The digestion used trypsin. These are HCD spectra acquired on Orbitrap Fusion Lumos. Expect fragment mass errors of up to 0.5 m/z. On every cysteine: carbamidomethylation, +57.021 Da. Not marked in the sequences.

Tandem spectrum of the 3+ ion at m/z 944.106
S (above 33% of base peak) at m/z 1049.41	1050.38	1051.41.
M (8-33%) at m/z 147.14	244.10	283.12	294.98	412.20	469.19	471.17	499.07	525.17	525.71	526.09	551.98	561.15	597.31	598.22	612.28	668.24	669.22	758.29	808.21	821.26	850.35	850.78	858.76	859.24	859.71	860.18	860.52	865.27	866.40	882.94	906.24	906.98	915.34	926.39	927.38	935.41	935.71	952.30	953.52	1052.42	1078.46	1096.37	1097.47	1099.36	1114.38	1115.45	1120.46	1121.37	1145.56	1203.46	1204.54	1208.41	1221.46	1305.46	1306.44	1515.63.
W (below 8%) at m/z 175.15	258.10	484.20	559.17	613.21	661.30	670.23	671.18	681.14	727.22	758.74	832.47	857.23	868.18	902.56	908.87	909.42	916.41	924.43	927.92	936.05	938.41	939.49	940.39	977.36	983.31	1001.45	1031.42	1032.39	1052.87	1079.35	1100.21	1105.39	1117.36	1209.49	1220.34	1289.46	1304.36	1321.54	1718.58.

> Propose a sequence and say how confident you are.
M[+15.9949]FGFLGTSGSLPGQEGQAPSGFEDLER (99%)

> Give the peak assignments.
175.15 y1, 661.30 y5, 808.21 y6, 865.27 y7, 952.30 y8, 1049.41 y9, 525.17 y9^2, 1120.46 y10, 1305.46 y12, 859.24 y16^2, 915.34 y17^2, 294.98 b2, 499.07 b4, 612.28 b5, 857.23 b8, 1001.45 b10, 1114.38 b11, 935.41 y8-17, 1032.39 y9-17, 1096.37 b11-18, 1097.47 b11-18 M+1, 1115.45 b11 M+1, 1306.44 y12 M+1

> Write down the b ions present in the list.
b2, b4, b5, b8, b10 and b11.

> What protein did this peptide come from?
Unconventional myosin-VIIa (Myo7a, P97479), residues 946 to 972.